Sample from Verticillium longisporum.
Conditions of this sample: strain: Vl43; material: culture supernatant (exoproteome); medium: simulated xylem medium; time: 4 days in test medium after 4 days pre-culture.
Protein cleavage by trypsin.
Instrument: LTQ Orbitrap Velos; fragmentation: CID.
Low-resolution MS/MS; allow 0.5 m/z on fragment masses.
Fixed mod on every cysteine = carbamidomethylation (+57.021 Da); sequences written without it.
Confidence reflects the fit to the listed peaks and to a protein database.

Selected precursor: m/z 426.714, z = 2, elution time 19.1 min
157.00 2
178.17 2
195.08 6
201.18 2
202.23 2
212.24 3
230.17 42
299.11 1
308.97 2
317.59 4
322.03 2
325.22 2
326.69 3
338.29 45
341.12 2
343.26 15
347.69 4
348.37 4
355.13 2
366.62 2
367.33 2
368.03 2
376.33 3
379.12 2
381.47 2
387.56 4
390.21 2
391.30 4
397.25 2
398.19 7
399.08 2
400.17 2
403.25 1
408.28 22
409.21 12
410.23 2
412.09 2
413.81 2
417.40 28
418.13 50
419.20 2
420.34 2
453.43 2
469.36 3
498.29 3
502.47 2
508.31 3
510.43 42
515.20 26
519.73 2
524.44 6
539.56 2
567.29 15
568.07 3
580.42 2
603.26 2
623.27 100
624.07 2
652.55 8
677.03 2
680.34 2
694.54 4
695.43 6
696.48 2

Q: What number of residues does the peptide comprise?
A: The peptide is 7 residues long.

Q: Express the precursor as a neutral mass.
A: Multiplying (m/z − 1.00728) by 2 gives a neutral mass of 851.413 Da.

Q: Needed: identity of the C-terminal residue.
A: Arginine [R].

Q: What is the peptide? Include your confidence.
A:
* TQLGDYR: 98%

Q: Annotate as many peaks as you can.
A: 623.27 -> y5; 418.13 -> prec-H2O^2+; 338.29 -> y2; 510.43 -> y4; 230.17 -> b2; 515.20 -> b5; 343.26 -> b3; 498.29 -> b5-NH3; 212.24 -> b2-H2O; 400.17 -> b4; 325.22 -> b3-H2O

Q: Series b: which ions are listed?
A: b2, b3, b4 and b5.

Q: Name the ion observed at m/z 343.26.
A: For m/z 343.26, the assignment is b3: the first 3 residues (TQL), charge 1+.

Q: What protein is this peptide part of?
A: glucan endo-1,6-beta-glucosidase (BN1723_001652, A0A0G4KJV8), residues 375 to 381; number of other genes with the same peptide: 6.